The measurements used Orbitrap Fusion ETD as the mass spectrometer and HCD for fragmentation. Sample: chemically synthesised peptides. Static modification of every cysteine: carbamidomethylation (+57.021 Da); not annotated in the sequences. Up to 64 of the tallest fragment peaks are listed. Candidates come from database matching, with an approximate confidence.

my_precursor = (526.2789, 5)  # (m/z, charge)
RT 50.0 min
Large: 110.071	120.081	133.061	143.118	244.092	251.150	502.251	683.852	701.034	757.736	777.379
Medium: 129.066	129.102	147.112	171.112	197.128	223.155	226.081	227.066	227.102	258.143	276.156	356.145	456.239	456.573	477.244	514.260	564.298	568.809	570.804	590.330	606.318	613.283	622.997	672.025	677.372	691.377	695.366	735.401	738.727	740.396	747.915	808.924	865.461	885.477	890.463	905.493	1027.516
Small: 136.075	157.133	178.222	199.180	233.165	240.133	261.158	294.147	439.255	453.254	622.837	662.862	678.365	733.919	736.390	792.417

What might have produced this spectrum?
DQLGLSFHLHLPELHIFQPEEK (confident)

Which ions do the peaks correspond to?
Imm-H: 110.07
Imm-F: 120.08
y1-H2O: 129.10
int(LG-CO): 143.12
y1: 147.11
int(LG): 171.11
int(HL-CO): 223.16
b2-H2O: 226.08
b2-NH3: 227.07
int(PE): 227.10
int(IF-CO): 233.17
b2: 244.09
int(HL): 251.15
y2-H2O: 258.14
int(IF): 261.16
y2: 276.16
int(PEE): 356.15
y11 3+: 456.24
y11 3+ isotope: 456.57
int(HLPE): 477.24
y4: 502.25
y8 2+: 514.26
y9 2+: 570.80
int(PELHI): 590.33
y5-NH3: 613.28
y15 3+: 623.00
y16 3+: 672.03
y11 2+: 683.85
y17 3+: 701.03
y18 3+: 738.73
y12 2+: 740.40
y19 3+: 757.74
y6: 777.38
b14-NH3 2+: 792.42
y13 2+: 808.92
y14 2+: 865.46
y7: 890.46
y8: 1027.52

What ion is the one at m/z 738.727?
The peak at m/z 738.727 is assigned to y18 3+, which represents the last 18 residues (LSFHLHLPELHIFQPEEK), charge 3+.

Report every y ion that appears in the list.
y1, y2, y4, y6, y7, y8, y9, y11, y12, y13, y14, y15, y16, y17, y18 and y19.